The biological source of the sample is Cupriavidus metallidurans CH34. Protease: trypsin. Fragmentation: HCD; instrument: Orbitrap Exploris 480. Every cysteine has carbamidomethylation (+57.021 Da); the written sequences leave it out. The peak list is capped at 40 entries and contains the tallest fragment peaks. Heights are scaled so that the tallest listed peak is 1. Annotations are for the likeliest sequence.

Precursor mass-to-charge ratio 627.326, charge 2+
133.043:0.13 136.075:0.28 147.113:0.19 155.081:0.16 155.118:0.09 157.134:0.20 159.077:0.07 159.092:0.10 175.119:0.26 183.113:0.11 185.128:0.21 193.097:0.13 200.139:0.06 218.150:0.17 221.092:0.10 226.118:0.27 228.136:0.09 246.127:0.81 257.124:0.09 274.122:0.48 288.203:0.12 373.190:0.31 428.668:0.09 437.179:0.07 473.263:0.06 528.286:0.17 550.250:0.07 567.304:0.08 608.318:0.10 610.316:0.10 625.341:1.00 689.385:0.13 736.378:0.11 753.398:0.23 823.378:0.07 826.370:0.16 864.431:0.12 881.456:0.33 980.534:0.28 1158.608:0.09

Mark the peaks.
- a1, 133.043
- y1, 175.119
- int(QP), 226.118
- a2, 246.127
- int(QQ), 257.124
- b2, 274.122
- b3, 373.190
- y4, 528.286
- y5-NH3, 608.318
- y5, 625.341
- y6-NH3, 736.378
- y6, 753.398
- y7-NH3, 864.431
- y7, 881.456
- y8, 980.534

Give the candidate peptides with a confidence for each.
  CLVQQPPQQR | confident, 99%

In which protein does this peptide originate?
Probable cytosol aminopeptidase (pepA, Q1LJJ6), residues 119 to 128.

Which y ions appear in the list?
y1, y4, y5, y6, y7 and y8.

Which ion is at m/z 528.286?
Peak at m/z 528.286, assigned y4: the last 4 residues (PQQR), charge 1+.